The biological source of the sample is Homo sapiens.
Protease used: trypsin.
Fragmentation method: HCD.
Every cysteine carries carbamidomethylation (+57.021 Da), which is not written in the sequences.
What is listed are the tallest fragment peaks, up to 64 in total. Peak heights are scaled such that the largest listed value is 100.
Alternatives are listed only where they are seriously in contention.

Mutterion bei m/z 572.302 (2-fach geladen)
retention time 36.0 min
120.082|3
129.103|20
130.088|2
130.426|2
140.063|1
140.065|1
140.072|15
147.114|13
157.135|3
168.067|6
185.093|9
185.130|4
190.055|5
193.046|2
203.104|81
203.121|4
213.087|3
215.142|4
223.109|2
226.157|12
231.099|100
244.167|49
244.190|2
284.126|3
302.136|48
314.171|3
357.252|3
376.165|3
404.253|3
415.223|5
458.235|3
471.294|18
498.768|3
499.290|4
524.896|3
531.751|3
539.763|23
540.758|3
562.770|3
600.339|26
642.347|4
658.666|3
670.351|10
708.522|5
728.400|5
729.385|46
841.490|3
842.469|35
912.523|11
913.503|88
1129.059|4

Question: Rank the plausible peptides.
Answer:
- TEALEQ(deam)GGLPK: almost certain, 99%

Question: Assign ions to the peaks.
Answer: y1-H2O (129.103); y1-NH3 (130.088); y1 (147.114); int AL-CO (157.135); int AL (185.130); a2 (203.104); b2-H2O (213.087); y2-H2O (226.157); b2 (231.099); y2 (244.167); b3-H2O (284.126); b3 (302.136); int EAL (314.171); y3 (357.252); b4 (415.223); y5 (471.294); y6 (600.339); y7 (729.385); y8 (842.469); y9 (913.503)

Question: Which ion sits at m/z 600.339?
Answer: Ion y6 is the peak at m/z 600.339: the last 6 residues (QGGLPK), charge 1+.